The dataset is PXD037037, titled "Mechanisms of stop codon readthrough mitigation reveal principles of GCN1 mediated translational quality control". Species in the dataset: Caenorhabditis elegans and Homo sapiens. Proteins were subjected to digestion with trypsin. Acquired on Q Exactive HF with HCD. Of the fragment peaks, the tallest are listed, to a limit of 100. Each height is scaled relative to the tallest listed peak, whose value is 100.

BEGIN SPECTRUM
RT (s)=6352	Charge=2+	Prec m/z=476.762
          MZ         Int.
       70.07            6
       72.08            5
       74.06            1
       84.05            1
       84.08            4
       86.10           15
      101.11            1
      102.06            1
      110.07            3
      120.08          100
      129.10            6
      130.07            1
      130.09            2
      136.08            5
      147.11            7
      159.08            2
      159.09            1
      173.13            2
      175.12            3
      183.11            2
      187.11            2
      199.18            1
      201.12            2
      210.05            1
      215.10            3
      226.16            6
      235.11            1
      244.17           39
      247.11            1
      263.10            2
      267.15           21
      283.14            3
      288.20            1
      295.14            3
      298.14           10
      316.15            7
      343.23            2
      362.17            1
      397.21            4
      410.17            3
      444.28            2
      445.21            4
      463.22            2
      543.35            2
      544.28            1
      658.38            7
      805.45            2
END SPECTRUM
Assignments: {"y1 +K": 147.11, "y2 +P": 244.17, "y3 +V": 343.23, "y4 +T": 444.28, "y5 +V": 543.35, "y6 +D": 658.38, "y7 +F": 805.45, "b2 +FF": 295.14, "b3 +D": 410.17, "y1-H2O": 129.10, "y1-NH3": 130.09, "y2-H2O": 226.16, "a2": 267.15, "internal VT-CO": 173.13, "internal VT-H2O": 183.11, "internal DV-CO": 187.11, "internal VT": 201.12, "internal DV": 215.10, "internal FD-CO": 235.11, "internal FD": 263.10, "internal DVT-H2O": 298.14, "internal DVT": 316.15, "internal FDV": 362.17, "internal FDVT": 463.22, "imm P": 70.07, "imm V": 72.08, "imm T": 74.06, "imm K-NH3": 84.08, "imm K": 101.11, "imm F": 120.08}
Match: FFDVTVPK
Confidence in the match: 99%
PTMs: none
Molecular formula: C47H69N9O12
Share of listed intensity explained: 84%
Bonds covered: 7 of 7
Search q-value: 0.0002
Protein's organism: Caenorhabditis elegans
Precursor neutral mass: 951.509 Da